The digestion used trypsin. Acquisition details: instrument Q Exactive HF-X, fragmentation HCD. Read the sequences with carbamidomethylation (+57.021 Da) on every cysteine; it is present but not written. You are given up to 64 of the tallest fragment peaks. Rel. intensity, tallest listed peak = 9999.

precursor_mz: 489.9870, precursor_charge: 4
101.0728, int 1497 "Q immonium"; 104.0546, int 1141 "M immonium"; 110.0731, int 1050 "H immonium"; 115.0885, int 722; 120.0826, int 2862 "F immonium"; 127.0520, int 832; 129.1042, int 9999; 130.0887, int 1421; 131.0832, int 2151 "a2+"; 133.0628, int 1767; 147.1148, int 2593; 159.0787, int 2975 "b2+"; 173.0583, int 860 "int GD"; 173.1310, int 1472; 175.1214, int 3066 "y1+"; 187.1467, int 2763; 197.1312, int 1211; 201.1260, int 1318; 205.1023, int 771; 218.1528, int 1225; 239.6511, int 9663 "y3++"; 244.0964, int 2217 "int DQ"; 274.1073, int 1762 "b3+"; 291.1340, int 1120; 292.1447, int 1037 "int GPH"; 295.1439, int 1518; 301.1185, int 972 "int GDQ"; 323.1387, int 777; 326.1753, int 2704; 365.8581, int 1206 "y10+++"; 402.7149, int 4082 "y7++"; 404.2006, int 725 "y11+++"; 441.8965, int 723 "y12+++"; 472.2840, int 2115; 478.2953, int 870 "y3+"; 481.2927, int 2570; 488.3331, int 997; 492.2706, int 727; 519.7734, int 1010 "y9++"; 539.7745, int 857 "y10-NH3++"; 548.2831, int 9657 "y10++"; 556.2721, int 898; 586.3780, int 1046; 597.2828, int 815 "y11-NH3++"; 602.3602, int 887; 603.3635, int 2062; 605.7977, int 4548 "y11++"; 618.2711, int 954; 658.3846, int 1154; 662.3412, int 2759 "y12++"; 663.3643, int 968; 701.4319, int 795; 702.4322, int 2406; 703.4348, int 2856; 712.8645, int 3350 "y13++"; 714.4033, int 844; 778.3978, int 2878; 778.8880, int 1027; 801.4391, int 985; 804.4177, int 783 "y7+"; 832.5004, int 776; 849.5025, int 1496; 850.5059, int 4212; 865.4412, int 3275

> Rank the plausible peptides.
TGDQMTLDGPHPGGDFRR (almost certain, 99%)